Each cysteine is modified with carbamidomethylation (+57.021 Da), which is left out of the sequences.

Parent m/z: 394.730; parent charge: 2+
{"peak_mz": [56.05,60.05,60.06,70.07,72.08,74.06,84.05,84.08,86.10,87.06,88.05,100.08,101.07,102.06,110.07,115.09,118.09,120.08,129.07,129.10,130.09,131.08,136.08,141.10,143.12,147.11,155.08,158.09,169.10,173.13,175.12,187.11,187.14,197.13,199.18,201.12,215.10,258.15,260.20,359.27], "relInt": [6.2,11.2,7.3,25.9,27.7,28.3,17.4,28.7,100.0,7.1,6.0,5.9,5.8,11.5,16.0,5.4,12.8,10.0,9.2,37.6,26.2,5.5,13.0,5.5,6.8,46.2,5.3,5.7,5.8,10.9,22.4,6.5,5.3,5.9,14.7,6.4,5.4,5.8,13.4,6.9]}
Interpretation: TNDVVLK (95%)
Molecular formula: C34H61N9O12; Intensity explained: 55%; Backbone bonds with an ion: 3 of 6; Source protein: WSN domain-containing protein (CELE_K09F6.3, O16728); Position in protein: 464-470; Species: Caenorhabditis elegans; Residues whose order the peaks leave open: T1-V4
Labelled peaks: 72.08 (imm(V)), 74.06 (a1), 84.08 (imm(K-NH3)), 86.10 (imm(L/I)), 87.06 (imm(N)), 129.10 (y1-H2O), 130.09 (y1-NH3), 147.11 (y1), 187.11 (internal DV-CO), 215.10 (internal DV), 260.20 (y2), 359.27 (y3)

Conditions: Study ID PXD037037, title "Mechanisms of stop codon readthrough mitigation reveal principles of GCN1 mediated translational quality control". The study's record names Caenorhabditis elegans and Homo sapiens. The digesting enzyme was trypsin. MS instrument: Q Exactive HF | fragmentation: HCD.